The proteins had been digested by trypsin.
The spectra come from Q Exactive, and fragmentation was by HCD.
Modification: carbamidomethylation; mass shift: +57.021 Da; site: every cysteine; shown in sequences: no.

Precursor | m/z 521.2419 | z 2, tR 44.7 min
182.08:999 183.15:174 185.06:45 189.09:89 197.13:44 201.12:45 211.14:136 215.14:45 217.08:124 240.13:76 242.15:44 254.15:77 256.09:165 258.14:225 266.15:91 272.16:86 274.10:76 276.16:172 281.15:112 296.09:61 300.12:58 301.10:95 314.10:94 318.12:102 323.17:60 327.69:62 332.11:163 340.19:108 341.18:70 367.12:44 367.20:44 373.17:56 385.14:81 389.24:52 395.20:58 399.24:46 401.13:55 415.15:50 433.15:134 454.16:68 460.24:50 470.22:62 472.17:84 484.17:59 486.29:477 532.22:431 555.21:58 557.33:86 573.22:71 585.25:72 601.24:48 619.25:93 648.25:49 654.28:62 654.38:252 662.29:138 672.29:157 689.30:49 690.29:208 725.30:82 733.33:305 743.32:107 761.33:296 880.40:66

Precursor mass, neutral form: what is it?
The expression (m/z − 1.00728) × 2 evaluates to 1040.469 Da.

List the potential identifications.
{"SLASEDSAVY": 0.99}

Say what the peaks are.
182.08  y1
201.12  b2
240.13  internal SAV-H2O
254.15  b3-H2O
256.09  internal DSA-H2O
258.14  internal SAV
272.16  b3
274.10  internal DSA
281.15  y2
314.10  internal SED-H2O
332.11  internal SED
341.18  b4-H2O
373.17  internal DSAV
470.22  b5-H2O
585.25  b6-H2O
662.29  a7
672.29  b7-H2O
690.29  b7
733.33  a8
743.32  b8-H2O
761.33  b8

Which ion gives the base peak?
At m/z 182.08: y1, corresponding to the last residue (Y), charge 1+.

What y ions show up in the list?
y1 and y2.

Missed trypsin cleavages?
No.